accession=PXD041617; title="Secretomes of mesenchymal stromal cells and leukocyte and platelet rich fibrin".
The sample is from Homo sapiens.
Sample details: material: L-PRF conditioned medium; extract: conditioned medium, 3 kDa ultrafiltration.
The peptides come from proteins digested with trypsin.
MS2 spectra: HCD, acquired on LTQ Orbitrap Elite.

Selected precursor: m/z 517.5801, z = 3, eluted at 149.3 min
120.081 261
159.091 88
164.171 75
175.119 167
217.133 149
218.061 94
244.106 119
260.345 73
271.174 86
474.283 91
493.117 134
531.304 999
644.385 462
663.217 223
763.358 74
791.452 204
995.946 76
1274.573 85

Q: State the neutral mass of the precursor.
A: The calculation (m/z − 1.00728) × 3 returns 1549.718 Da.

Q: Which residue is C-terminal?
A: Arginine, symbol R.

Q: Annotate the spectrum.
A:
- 531.304: y(4)
- 644.385: y(5)
- 120.081: Imm-F
- 663.217: b(6)
- 791.452: y(6)
- 175.119: y(1)
- 493.117: b(4)
- 244.106: int GW
- 218.061: int C(+57.02)G
- 474.283: y(3)
- 159.091: Imm-W
- 271.174: y(2)-NH3

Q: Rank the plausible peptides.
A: C(+57.02)DC(+57.02)GLGPFLGWLR (near certain, 99%)

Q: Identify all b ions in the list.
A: b4 and b6.